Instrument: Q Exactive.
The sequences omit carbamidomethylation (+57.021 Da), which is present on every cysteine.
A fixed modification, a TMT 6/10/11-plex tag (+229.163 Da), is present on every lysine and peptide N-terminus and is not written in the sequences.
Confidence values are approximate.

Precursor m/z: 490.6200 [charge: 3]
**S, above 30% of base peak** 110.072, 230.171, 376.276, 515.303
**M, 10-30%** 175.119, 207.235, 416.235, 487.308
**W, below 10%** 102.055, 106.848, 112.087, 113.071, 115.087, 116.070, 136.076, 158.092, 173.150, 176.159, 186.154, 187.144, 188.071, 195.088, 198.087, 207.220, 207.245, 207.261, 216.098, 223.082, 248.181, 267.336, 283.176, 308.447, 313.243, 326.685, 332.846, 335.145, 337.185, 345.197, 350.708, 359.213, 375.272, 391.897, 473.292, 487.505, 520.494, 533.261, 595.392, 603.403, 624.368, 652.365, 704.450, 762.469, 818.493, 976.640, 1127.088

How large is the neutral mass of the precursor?
It comes to 1468.838 Da, via (m/z − 1.00728) × 3.

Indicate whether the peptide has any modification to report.
Nope.

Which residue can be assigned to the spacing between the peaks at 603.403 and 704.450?
The residue mass of threonine (T) is 101.048, which matches the gap of 101.047.

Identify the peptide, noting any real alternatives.
EGVHGGTLNK
Certainty: 99%

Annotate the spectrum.
- imm H, 110.072
- y1, 376.276
- cleaved tag, 230.171
- b3, 515.303
- a3, 487.308
- b2, 416.235
- y3, 603.403
- y2-NH3, 473.292
- y6, 818.493
- internal-HG, 195.088
- b1, 359.213
- b4, 652.365
- b4++, 326.685
- internal-GGT, 216.098
- a4, 624.368
- imm E, 102.055
- y4, 704.450
- internal-GGT-H2O, 198.087

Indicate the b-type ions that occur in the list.
b1, b2, b3 and b4.

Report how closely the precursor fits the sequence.
Error -1.5 ppm vs. calculated m/z 490.6207.

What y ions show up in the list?
y1, y3, y4 and y6.

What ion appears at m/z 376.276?
You are looking at y1 at m/z 376.276, which corresponds to the last residue (K), charge 1+.